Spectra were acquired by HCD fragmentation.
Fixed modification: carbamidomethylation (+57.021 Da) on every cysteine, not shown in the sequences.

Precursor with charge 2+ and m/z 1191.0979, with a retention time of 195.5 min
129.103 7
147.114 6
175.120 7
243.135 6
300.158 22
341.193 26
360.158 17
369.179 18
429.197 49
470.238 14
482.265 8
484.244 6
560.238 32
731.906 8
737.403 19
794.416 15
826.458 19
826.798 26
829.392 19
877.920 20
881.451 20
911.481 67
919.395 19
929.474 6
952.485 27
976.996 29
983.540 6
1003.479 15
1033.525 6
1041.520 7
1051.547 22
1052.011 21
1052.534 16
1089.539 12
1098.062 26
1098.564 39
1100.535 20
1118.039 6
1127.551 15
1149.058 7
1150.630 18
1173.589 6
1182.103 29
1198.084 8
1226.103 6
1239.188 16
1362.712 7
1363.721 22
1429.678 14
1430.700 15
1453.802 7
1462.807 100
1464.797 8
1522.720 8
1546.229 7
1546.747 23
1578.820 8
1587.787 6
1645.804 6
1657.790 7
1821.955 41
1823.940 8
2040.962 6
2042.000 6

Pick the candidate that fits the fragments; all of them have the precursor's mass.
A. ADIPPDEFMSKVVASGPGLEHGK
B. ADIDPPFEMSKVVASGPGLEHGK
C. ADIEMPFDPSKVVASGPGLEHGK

It is C, ADIEMPFDPSKVVASGPGLEHGK. Matched b and y ions by option: 17 for A, 17 for B and 25 for C.

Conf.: 0.99
Peaks accounted for: 129.103 y1-18, 147.114 y1, 243.135 internal IE, 300.158 b3, 341.193 y3, 360.158 internal PFD, 429.197 b4, 470.238 y4, 560.238 b5, 731.906 y15^2, 737.403 y7, 794.416 y8, 881.451 y9, 911.481 y18^2, 919.395 b8, 952.485 y10, 976.996 y19^2, 1033.525 y11-18, 1041.520 y20^2, 1051.547 y11, 1089.539 b21^2, 1098.062 y21^2, 1098.564 y21^2 iso1, 1118.039 b22^2, 1150.630 y12, 1182.103 precursor-18^2, 1429.678 b13, 1462.807 y15, 1587.787 b15, 1821.955 y18, 2040.962 b20